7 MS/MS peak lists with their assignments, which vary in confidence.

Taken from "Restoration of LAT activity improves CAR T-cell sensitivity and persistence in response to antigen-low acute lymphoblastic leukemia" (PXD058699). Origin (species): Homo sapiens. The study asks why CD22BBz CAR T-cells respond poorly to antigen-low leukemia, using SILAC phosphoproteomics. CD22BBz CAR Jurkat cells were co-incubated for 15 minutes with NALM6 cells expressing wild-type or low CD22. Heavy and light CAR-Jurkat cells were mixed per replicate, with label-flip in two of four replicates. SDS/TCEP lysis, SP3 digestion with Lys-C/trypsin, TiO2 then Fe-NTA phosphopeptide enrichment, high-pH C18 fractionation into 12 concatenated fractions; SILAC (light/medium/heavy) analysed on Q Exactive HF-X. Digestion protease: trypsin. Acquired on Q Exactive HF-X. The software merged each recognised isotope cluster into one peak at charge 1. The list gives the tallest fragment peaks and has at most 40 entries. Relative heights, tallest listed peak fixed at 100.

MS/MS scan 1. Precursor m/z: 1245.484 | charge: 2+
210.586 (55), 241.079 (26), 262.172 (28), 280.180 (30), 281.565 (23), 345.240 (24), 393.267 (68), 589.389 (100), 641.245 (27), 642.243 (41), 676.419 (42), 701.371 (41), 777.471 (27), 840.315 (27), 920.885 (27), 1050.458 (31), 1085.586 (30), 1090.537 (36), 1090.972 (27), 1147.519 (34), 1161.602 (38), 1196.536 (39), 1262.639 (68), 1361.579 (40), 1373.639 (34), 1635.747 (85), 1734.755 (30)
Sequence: SS(ph)SNDSVDEETAES(ph)DTSPVLEK(+4)
Est. probability: 25%
Also possible: SSS(ph)NDSVDEETAES(ph)DTSPVLEK(+4) 25%; SSSNDS(ph)VDEETAES(ph)DTSPVLEK(+4) 25%; S(ph)SSNDSVDEETAES(ph)DTSPVLEK(+4) 15%
The fragments leave the site open.
Taxon: Homo sapiens
Identified fragments (best match): [(262.172, "y2-H2O"), (280.180, "y2"), (393.267, "y3"), (589.389, "y5"), (676.419, "y6"), (777.471, "y7"), (1161.602, "y11-H3PO4"), (1262.639, "y12-H3PO4"), (1635.747, "y15-H3PO4")]

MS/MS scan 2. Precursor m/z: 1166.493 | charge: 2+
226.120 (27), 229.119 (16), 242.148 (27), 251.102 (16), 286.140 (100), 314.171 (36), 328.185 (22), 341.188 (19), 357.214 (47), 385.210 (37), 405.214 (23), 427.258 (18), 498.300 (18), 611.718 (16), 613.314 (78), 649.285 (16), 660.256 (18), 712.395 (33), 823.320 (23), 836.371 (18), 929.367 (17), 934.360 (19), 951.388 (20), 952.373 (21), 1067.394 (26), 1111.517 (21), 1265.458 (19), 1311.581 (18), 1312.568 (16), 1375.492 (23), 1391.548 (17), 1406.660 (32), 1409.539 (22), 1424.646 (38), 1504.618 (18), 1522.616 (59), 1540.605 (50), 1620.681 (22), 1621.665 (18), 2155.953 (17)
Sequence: VADVLDVLNEVDEYS(ph)GSS(ph)EK(+4)
Est. probability: 40%
Also possible: VADVLDVLNEVDEYSGS(ph)S(ph)EK(+4) 30%; VADVLDVLNEVDEYS(ph)GS(ph)SEK(+4) 25%
The fragments leave the site open.
Taxon: Homo sapiens
Identified fragments (best match): [(229.119, "LD internal"), (286.140, "b3"), (357.214, "a4"), (385.210, "b4"), (427.258, "VLDV internal"), (498.300, "b5"), (613.314, "b6"), (660.256, "y6-H3PO4"), (712.395, "b7"), (823.320, "y7-H3PO4"), (952.373, "y8-H3PO4"), (1067.394, "y9-H3PO4"), (1375.492, "y11-H2O"), (1409.539, "y12-H3PO4"), (1522.616, "y13-H3PO4"), (1621.665, "y14-H3PO4")]

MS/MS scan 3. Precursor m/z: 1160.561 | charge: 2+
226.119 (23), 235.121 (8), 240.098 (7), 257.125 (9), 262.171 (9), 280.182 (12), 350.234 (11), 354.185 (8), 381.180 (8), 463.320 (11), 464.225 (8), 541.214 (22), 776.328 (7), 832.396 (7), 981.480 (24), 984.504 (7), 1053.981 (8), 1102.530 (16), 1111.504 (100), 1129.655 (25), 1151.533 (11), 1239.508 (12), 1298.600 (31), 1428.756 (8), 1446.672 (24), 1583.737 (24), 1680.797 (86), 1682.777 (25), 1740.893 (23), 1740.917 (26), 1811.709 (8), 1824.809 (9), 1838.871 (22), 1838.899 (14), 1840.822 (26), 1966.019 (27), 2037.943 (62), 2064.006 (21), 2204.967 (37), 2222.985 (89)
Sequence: QQPQPSQTES(ph)PQEAQIIQAK(+4)
Est. probability: 80%
Also possible: QQPQPSQT(ph)ESPQEAQIIQAK(+4) 10%
The fragments leave the site open.
Taxon: Homo sapiens
Identified fragments (best match): [(240.098, "b2-NH3"), (257.125, "b2"), (350.234, "y3"), (463.320, "y4"), (464.225, "b4-H2O"), (1129.655, "y10"), (1428.756, "y13-H3PO4"), (1740.917, "y16-H3PO4"), (1966.019, "y18-H3PO4"), (2064.006, "y18")]

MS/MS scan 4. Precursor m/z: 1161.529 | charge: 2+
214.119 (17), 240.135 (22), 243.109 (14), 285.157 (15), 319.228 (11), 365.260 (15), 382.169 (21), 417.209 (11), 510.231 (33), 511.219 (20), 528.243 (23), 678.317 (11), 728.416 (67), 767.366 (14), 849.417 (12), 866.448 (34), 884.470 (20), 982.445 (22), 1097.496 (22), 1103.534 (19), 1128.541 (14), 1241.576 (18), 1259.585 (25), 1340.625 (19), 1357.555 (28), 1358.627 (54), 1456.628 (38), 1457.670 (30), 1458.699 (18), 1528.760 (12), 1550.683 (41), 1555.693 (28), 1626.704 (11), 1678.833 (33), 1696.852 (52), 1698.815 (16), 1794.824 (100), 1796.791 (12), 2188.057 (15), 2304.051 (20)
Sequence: EGVNQPAAVVMEDSS(ph)PHEALR(+6)
Est. probability: 80%
Also possible: EGVNQPAAVVMEDS(ph)SPHEALR(+6) 10%
The fragments leave the site open.
Taxon: Homo sapiens
Identified fragments (best match): [(214.119, "VN internal"), (240.135, "PAA internal"), (243.109, "NQ internal"), (365.260, "y3"), (382.169, "b4-H2O"), (510.231, "b5-H2O"), (511.219, "b5-NH3"), (528.243, "b5"), (678.317, "b7-H2O"), (728.416, "y6"), (767.366, "b8"), (849.417, "b9-NH3"), (866.448, "b9"), (884.470, "y8-H3PO4"), (982.445, "y8"), (1128.541, "y10-H3PO4"), (1259.585, "y11-H3PO4"), (1340.625, "b13"), (1357.555, "y11"), (1456.628, "y12"), (1528.760, "y14-H3PO4"), (1555.693, "y13"), (1696.852, "y16-H3PO4"), (1794.824, "y16")]

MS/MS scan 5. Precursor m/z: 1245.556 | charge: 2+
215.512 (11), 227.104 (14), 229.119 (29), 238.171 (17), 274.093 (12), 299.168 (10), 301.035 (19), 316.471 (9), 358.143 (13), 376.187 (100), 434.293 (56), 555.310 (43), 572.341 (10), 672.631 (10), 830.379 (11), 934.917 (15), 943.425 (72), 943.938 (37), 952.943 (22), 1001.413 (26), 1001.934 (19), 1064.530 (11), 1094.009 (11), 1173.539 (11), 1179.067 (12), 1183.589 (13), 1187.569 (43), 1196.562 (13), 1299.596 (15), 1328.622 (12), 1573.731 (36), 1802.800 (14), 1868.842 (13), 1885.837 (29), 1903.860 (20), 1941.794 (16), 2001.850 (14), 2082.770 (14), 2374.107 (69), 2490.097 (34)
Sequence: LDFLPEMMVDHC(cam)SLNSS(ph)PVSK(+4)
Est. probability: 80%
Also possible: LDFLPEMMVDHC(cam)SLNS(ph)SPVSK(+4) 5%
The fragments leave the site open.
Taxon: Homo sapiens
Identified fragments (best match): [(229.119, "b2"), (238.171, "y2"), (358.143, "PEM internal"), (376.187, "b3"), (434.293, "y4"), (1064.530, "y10-H3PO4"), (1173.539, "b10-H2O"), (1196.562, "precursor-H3PO4^2"), (1802.800, "b15"), (1903.860, "y17-H3PO4"), (2001.850, "y17")]

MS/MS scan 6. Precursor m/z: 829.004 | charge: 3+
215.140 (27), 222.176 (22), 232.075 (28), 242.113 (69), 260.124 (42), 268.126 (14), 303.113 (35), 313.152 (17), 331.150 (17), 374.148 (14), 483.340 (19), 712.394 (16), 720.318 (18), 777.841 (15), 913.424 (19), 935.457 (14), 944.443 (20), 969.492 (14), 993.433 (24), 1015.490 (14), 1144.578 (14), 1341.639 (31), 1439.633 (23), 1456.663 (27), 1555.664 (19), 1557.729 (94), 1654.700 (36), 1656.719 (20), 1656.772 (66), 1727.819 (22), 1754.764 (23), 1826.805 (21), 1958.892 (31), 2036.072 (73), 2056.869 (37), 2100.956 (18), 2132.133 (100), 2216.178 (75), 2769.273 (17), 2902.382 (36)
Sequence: TSAAAC(cam)AVTDLS(ph)DDS(ph)DFDEK(+4)AK(+4)
Est. probability: 85%
Also possible: none found
Taxon: Homo sapiens
Identified fragments: [(222.176, "y2"), (242.113, "b3-H2O"), (260.124, "b3"), (303.113, "AAC(cam) internal"), (313.152, "b4-H2O"), (374.148, "AAAC(cam) internal"), (483.340, "y4"), (720.318, "y12-H3PO4^2"), (777.841, "y13-H3PO4^2"), (993.433, "y17-H3PO4^2"), (1439.633, "y12-H3PO4"), (1754.764, "y15-H3PO4"), (2056.869, "y18-H3PO4")]

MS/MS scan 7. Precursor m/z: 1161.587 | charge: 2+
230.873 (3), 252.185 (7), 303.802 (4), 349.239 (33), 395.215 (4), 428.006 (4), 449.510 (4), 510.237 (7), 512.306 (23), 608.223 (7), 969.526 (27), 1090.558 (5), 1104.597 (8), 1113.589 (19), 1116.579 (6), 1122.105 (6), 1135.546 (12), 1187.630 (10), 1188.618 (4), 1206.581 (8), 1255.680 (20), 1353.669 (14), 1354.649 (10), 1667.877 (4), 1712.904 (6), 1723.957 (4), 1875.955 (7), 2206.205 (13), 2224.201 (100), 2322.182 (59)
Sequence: R(+6)YS(ph)DLTTLVAFPSSSVYPTK(+4)
Est. probability: 90%
Also possible: none found
Taxon: Homo sapiens
Identified fragments: [(252.185, "y2"), (349.239, "y3"), (395.215, "b3-H3PO4"), (510.237, "b4-H3PO4"), (512.306, "y4"), (608.223, "b4"), (969.526, "y9"), (1116.579, "y10"), (1135.546, "b9"), (1187.630, "y11"), (1206.581, "b10"), (1255.680, "b11-H3PO4"), (1353.669, "b11"), (1712.904, "b16-H3PO4"), (1875.955, "b17-H3PO4"), (2322.182, "precursor")]